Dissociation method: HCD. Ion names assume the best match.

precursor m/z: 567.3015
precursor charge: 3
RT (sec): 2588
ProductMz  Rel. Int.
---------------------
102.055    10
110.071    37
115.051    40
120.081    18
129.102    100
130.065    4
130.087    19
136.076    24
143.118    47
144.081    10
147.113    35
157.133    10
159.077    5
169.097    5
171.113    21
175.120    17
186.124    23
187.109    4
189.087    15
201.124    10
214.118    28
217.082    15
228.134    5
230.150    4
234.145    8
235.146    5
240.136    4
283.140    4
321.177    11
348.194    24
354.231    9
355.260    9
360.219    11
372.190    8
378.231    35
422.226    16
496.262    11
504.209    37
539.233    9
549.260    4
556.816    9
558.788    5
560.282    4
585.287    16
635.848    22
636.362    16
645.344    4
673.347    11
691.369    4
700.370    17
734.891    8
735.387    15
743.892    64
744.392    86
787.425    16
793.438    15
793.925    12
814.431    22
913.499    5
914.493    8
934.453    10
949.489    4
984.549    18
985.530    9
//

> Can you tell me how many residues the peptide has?
Peptide length = 16 residues.

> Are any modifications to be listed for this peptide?
Reportable modification: yes; carbamylation on the N-terminus.

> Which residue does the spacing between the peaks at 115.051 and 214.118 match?
The gap comes to 99.067. The residue that fits is valine (V), residue mass 99.068.

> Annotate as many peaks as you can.
129.102	y1-18
744.392	y14^2 M+1
743.892	y14^2
143.118	int. AV-28
115.051	b1
147.113	y1
214.118	b2
348.194	y6-18^2
136.076	Imm-Y
186.124	a2
814.431	y7
635.848	y12^2
171.113	int. AV
130.087	y1-17
700.370	y13^2
585.287	y5
422.226	y4
735.387	y14-17^2
217.082	int. SE
189.087	int. TS
321.177	y3
496.262	y14^3
102.055	Imm-E
201.124	int. VT
556.816	y10^2
734.891	y14-18^2
234.145	y2
913.499	y8
169.097	int. VS-18
159.077	int. GT
691.369	y13-18^2
187.109	int. VS
230.150	int. TK
283.140	b3-18

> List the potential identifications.
#1 [+43.0058]-AVSEGTKAVTKYTSSK - 0.99